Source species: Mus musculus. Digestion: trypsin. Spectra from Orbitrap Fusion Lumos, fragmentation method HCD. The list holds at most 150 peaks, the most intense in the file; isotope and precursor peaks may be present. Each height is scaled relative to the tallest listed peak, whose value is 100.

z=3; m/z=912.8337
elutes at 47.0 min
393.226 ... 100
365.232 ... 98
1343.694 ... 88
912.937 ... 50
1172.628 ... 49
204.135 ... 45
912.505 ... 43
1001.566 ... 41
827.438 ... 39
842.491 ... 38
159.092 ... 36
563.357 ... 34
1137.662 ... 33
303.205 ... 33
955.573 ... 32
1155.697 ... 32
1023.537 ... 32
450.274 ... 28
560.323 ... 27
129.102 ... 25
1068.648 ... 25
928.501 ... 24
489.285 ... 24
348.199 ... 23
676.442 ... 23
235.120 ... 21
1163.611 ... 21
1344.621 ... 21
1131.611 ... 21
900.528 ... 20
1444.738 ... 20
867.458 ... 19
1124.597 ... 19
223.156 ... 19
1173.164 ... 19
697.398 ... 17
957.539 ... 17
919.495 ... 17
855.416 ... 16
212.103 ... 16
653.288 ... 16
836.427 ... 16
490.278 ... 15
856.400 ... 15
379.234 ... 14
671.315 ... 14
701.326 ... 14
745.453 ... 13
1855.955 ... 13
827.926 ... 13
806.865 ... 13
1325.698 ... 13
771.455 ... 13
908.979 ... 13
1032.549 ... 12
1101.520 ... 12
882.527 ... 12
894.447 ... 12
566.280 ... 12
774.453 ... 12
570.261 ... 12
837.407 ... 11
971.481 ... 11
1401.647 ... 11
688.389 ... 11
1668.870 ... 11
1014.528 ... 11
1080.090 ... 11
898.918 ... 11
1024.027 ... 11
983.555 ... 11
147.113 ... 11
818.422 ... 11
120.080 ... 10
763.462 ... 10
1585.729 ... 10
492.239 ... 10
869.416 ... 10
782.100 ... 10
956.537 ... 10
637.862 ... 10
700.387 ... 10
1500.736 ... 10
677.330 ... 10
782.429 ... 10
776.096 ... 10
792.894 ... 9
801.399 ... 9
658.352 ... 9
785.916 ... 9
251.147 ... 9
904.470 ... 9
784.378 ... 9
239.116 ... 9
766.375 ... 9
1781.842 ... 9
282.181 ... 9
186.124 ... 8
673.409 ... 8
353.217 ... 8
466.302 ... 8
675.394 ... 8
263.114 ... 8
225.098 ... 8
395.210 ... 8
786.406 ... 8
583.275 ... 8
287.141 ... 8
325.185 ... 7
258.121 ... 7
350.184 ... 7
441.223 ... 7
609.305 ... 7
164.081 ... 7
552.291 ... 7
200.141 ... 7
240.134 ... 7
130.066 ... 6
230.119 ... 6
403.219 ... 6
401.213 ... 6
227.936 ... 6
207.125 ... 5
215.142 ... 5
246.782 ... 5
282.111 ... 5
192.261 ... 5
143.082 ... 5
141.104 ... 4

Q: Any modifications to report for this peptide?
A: Nope.

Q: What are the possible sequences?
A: AALHPPALAILSHTPDGATQTIAWVGK
Reliability: secure
Not ruled out: n/a

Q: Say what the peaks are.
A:
  147.11 y1
  204.14 y2
  303.21 y3
  489.29 y4
  560.32 y5
  673.41 y6
  774.45 y7
  1131.61 y11
  1343.69 y13
  1444.74 y14
  1172.63 y23 2+
  143.08 b2
  393.23 b4
  490.28 b5
  771.46 b8
  842.49 b9
  955.57 b10
  1068.65 b11
  1155.70 b12
  697.40 b14 2+
  867.46 b18 2+
  1032.55 b21 2+
  1124.60 b23 2+
  129.10 y1-H2O
  186.12 y2-H2O
  1325.70 y13-H2O
  1163.61 y23-H2O 2+
  1137.66 b12-H2O
  637.86 b13-H2O 2+
  688.39 b14-H2O 2+
  908.98 b19-H2O 2+
  1023.54 b21-H2O 2+
  1080.09 b22-H2O 2+
  365.23 a4
  207.13 int(HP-CO)
  225.10 int(SH)
  235.12 int(HP)
  239.12 int(HT)
  282.18 int(PAL)
  353.22 int(PALA)
  379.23 int(PPAL)
  450.27 int(PPALA)
  466.30 int(PALAI)
  563.36 int(PPALAI)
  159.09 W immonium

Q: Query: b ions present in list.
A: b2, b4, b5, b8, b9, b10, b11, b12, b14, b18, b21 and b23.

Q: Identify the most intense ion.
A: The signal at m/z 393.226 corresponds to b4, namely the first 4 residues (AALH), charge 1+.

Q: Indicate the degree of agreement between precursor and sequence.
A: theoretical_mz=912.8326; error=+1.2 ppm.

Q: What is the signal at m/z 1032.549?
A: m/z 1032.549 = b21 2+; the first 21 residues (AALHPPALAILSHTPDGATQT), charge 2+.